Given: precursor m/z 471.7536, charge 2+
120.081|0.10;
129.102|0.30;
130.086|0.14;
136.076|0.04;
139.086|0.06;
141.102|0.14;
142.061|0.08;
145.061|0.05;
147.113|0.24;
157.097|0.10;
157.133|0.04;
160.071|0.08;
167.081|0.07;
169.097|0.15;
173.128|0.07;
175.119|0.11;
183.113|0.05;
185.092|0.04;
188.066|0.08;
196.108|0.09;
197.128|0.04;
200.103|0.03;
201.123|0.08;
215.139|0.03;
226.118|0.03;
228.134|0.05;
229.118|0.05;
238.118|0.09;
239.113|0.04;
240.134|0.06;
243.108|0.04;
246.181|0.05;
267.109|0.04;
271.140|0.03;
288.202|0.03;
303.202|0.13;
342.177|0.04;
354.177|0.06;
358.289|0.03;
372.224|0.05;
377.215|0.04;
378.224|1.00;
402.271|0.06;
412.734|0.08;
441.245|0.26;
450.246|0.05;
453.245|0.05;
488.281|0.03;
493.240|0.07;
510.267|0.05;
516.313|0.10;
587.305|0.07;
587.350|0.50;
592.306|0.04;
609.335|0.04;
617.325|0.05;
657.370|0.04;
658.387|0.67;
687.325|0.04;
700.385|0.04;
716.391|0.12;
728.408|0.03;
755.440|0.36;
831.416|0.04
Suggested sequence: (carb)-GSPAANVGVK
Probability: 0.85
Elemental formula: C39H67N13O14 | Precursor mass error: -0.4 ppm | Intensity explained: 67% | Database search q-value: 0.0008 | Protein match: Transthyretin (TTR, O46375) | Location: 42-51 | Observed mass: 941.493 Da
Peak annotations: 378.224 is y(8)^2; 658.387 is y(7); 587.350 is y(6); 755.440 is y(8); 129.102 is y(1)-H2O; 147.113 is y(1); 169.097 is PA internal; 141.102 is PA-CO internal; 130.086 is y(1)-NH3; 303.202 is y(3); 157.097 is VG internal; 516.313 is y(5); 160.071 is a(2); 188.066 is b(2); 412.734 is y(9)-H2O^2; 167.081 is SP-H2O internal; 354.177 is PAAN internal; 402.271 is y(4); 240.134 is PAA internal; 510.267 is PAANVG internal; 246.181 is y(2); 453.245 is PAANV internal; 267.109 is b(3)-H2O; 342.177 is ANVG internal; 185.092 is SP internal; 271.140 is NVG internal

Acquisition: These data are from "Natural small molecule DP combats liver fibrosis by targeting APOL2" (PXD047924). This sample is of Homo sapiens origin. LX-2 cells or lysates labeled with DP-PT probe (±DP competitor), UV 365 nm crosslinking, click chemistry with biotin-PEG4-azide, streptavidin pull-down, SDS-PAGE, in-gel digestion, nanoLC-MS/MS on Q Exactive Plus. Conditions of this sample: strain: LX-2; material: hepatic stellate cells (live-cell labeling); comparison: 20 µM DP-PT probe versus 20 µM DP-PT probe plus 100 µM DP. The peptides result from digestion with trypsin. Fragmentation: HCD.